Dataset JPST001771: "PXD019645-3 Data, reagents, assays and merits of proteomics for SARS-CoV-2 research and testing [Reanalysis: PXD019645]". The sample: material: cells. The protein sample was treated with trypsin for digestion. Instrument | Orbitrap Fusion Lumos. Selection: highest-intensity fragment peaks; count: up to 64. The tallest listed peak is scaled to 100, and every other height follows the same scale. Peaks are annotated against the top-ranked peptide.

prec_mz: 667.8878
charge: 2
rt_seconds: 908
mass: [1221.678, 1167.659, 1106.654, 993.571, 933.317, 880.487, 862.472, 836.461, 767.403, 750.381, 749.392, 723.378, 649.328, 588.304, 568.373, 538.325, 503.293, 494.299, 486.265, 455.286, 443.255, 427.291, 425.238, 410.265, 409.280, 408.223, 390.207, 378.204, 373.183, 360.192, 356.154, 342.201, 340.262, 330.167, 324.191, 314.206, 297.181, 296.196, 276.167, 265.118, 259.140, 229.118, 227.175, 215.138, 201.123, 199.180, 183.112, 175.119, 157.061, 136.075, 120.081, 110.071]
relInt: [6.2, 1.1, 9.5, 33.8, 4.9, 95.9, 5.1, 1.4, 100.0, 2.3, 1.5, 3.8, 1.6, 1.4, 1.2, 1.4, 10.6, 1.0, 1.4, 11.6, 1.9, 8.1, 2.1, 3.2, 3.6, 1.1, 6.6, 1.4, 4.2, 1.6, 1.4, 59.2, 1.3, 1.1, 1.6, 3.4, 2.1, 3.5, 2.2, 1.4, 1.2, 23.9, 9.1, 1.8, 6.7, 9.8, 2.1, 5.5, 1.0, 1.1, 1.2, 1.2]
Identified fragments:
- 175.119: y1
- 276.167: y2
- 390.207: y3
- 503.293: y4
- 767.403: y6
- 880.487: y7
- 993.571: y8
- 1106.654: y9
- 1221.678: y10
- 229.118: b2
- 342.201: b3
- 455.286: b4
- 568.373: b5
- 259.140: y2-17
- 373.183: y3-17
- 486.265: y4-17
- 649.328: y5-17
- 749.392: y6-18
- 750.381: y6-17
- 862.472: y7-18
- 324.191: b3-18
- 201.123: a2
- 314.206: a3
- 427.291: a4
- 199.180: int(LL-28)
- 215.138: int(IT)
- 227.175: int(LL)
- 265.118: int(TY)
- 340.262: int(LLI)
- 360.192: int(ITY-18)
- 378.204: int(ITY)
- 136.075: immonium Y
Call: LDLLITYLNTR [99%]
PTMs: none
Molecular formula: C61H103N15O18
Explained intensity: 91%
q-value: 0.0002
Measured neutral mass: 1333.761 Da
Order not shown by the fragments: T6-Y7